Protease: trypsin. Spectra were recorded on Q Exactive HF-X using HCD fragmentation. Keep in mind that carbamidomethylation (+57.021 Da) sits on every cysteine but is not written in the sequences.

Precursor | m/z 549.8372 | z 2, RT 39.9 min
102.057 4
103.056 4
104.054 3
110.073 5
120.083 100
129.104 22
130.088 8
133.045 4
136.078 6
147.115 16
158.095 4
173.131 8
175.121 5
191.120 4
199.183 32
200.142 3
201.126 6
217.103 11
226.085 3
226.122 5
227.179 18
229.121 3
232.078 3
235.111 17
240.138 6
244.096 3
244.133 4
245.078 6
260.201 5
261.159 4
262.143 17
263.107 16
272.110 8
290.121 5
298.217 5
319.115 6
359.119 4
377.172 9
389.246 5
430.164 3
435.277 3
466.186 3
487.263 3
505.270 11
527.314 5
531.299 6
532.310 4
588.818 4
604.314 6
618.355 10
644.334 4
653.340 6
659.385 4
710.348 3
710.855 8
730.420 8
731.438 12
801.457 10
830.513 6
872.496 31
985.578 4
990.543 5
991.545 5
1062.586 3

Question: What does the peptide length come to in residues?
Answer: Number of residues: 11.

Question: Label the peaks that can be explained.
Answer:
mz,ion
102.057,Imm-E
129.104,y(1)-H2O
130.088,y(1)-NH3
147.115,y(1)
199.183,a(2)
227.179,b(2)
298.217,b(3)
389.246,y(3)
659.385,y(6)
730.420,y(7)
801.457,y(8)
872.496,y(9)
985.578,y(10)

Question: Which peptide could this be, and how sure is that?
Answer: ILAAANGVIEK, probability 0.98

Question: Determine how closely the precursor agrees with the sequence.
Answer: Taking 549.8295 as the calculated m/z, the error equals +14.0 ppm.

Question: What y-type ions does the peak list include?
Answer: y1, y3, y6, y7, y8, y9 and y10.

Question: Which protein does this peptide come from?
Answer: ATP-dependent DNA helicase (pcrA, A0A2X0S2N2, Brochothrix thermosphacta), residues 292 to 302.